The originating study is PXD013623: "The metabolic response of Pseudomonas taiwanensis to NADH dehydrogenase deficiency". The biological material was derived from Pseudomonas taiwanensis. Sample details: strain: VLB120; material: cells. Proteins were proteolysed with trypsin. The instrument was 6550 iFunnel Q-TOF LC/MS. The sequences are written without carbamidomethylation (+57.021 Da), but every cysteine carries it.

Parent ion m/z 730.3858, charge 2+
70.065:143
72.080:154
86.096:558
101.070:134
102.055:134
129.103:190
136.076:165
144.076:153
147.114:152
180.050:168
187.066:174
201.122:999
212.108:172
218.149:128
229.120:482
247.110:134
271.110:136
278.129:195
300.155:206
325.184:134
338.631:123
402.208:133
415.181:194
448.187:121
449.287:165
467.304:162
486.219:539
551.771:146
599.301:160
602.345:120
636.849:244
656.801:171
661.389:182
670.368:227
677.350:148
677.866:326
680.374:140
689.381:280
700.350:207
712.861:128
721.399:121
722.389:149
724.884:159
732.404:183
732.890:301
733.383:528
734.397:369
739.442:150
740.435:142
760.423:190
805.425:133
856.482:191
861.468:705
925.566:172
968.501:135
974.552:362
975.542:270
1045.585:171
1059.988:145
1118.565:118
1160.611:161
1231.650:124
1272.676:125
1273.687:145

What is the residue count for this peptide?
Residue count: 15.

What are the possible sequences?
DIADALTASGVEVAK
Chance of being right: 99%

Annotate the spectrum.
a2 = 201.12, y9 = 861.47, Imm-L/I = 86.10, b5 = 486.22, b2 = 229.12, y10 = 974.55, y7 = 689.38, b7 = 700.35, b3 = 300.16, b4 = 415.18, y1-H2O = 129.10, y8 = 760.42, y11 = 1045.59, y12 = 1160.61, b6 = 599.30, Imm-V = 72.08, y1 = 147.11, Imm-E = 102.06, y2 = 218.15, y13 = 1231.65, y6 = 602.35

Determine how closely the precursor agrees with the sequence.
Error in ppm: +0.3 (calculated m/z 730.3856).